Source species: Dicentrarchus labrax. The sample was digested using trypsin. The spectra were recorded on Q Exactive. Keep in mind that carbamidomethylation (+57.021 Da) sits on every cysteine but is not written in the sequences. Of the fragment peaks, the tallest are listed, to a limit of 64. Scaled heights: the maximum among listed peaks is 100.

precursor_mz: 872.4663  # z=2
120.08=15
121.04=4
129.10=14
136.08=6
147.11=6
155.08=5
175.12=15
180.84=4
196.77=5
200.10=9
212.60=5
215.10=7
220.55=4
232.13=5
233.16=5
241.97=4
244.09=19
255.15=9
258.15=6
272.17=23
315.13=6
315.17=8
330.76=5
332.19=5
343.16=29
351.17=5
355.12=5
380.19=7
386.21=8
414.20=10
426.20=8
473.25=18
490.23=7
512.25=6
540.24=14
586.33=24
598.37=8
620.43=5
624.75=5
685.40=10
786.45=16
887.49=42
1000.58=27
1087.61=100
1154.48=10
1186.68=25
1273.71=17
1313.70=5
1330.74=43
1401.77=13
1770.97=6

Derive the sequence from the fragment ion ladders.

For precursor m/z 872.4663 and charge 2+: neutral mass 1742.918 Da.

Reading the y ions from the C-terminus, with water plus a proton (19.018) as the start:
y1 175.12: +156.10 = R
y2 272.17: +97.05 = P
y3 386.21: +114.04 = N
y4 473.25: +87.04 = S
y5 586.33: +113.08 = L/I
y6 685.40: +99.07 = V
y7 786.45: +101.05 = T
y8 887.49: +101.04 = T
y9 1000.58: +113.09 = L/I
y10 1087.61: +87.03 = S
y11 1186.68: +99.07 = V
y12 1273.71: +87.03 = S
y13 1330.74: +57.03 = G
y14 1401.77: +71.03 = A
Delta (MH+ - last y): 342.16 = a gap that this step does not resolve

b ladder as read from the N-terminus, with a proton (1.007) as the base:
b2 215.10: +214.09 = a gap (could be D + V, in either order)
b3 343.16: +128.06 = Q
b4 414.20: +71.04 = A

Partial sequence: [214.09]QAGSVSLTTVLSNPR. Mass does not tell L from I, so L stands for either.

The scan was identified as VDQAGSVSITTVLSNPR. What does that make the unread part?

- VD: calculated 214.095, observed 214.09
The whole peptide comes to 1742.916 Da, against 1742.918 measured.

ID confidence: 0.99
Peak labels:
ion	m/z
y1+	175.12
y2+	272.17
y3+	386.21
y4+	473.25
y5+	586.33
y6+	685.40
y7+	786.45
y8+	887.49
y9+	1000.58
y10+	1087.61
y11+	1186.68
y12+	1273.71
y13+	1330.74
y14+	1401.77
b2+	215.10
b3+	343.16
b4+	414.20
y2-NH3+	255.15
y13-NH3+	1313.70
b6-H2O+	540.24
a3+	315.17
int. QA	200.10
int. DQ	244.09
int. DQA	315.13